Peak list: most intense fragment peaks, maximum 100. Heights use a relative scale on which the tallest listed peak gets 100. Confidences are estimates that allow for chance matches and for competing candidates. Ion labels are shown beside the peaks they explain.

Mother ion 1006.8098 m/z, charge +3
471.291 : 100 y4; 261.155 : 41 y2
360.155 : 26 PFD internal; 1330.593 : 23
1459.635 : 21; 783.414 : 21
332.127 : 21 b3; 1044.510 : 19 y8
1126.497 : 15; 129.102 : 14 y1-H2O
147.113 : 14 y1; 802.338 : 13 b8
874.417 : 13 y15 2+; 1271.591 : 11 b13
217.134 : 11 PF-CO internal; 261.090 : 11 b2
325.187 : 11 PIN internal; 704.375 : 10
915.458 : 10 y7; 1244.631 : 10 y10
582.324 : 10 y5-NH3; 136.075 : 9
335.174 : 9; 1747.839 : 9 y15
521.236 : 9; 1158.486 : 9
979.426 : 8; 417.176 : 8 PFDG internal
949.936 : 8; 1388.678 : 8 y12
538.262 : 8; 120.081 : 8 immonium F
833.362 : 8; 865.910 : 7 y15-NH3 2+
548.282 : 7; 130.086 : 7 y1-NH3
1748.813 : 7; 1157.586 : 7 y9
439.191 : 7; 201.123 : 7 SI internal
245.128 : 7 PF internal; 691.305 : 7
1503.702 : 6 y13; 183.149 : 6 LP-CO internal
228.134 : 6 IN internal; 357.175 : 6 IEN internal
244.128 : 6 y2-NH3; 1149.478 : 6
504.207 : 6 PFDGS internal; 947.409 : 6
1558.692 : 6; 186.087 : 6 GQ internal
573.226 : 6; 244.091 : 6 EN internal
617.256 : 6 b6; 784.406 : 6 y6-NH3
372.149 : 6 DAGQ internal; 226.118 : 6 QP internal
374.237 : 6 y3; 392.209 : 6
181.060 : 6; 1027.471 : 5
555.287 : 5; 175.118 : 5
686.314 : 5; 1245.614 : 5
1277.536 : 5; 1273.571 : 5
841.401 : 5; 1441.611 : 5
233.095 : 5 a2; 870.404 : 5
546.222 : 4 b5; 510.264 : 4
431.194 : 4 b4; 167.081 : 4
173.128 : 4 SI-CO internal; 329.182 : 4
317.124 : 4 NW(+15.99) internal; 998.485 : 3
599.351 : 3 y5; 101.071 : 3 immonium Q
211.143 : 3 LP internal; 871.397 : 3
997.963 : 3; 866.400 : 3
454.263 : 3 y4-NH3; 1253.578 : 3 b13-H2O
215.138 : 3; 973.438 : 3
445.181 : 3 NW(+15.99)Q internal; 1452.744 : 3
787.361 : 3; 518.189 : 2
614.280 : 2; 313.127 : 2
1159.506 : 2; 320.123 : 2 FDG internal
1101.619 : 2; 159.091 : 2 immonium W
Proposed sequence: MEAVDAGQIEGGLPFDGSSIENW(+15.99)QPINK
Match confidence: 75%

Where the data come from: Conditions of this sample: organism: microbial mat metagenome (Epsilon- and Gammaproteobacteria); material: filamentous microbial biofilm; setting: shallow-water marine gas vent, about 3 m depth; extract: total protein, Laemmli buffer and urea, in-gel trypsin digest; method: label-free nanoLC-MS/MS, C18, Q Exactive HF, data-dependent acquisition. The protein sample was treated with trypsin for digestion.